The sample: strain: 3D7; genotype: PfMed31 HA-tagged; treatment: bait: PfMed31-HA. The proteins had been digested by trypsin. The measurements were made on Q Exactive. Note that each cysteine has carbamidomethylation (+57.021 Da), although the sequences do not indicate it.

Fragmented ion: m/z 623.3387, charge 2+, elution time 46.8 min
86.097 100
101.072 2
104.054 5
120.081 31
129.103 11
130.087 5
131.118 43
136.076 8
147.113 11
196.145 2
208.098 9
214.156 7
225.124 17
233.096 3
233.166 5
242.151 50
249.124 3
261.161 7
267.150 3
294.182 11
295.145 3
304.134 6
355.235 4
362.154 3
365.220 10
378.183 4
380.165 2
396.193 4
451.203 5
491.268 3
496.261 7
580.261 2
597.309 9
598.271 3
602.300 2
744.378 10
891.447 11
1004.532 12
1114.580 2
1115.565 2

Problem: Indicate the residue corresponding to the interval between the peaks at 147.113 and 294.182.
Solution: Gap 147.069: phenylalanine (F), residue mass 147.068.

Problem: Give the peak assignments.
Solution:
  147.11 y1
  294.18 y2
  365.22 y3
  496.26 y4
  597.31 y5
  744.38 y6
  891.45 y7
  1004.53 y8
  242.15 b2
  355.24 b3
  129.10 y1-H2O
  130.09 y1-NH3
  1114.58 y9-H2O
  1115.57 y9-NH3
  225.12 b2-NH3
  214.16 a2
  233.10 int(TM)
  233.17 int(LF-CO)
  249.12 int(FT)
  261.16 int(LF)
  267.15 int(FF-CO)
  295.15 int(FF)
  304.13 int(TMA)
  362.15 int(FTM-H2O)
  378.18 int(FFT-H2O)
  380.17 int(FTM)
  396.19 int(FFT)
  451.20 int(FTMA)
  86.10 immonium L/I
  101.07 immonium Q
  104.05 immonium M
  120.08 immonium F

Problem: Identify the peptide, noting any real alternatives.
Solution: LQLFFTMAFK (0.99)

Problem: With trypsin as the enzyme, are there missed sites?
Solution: Count: 0.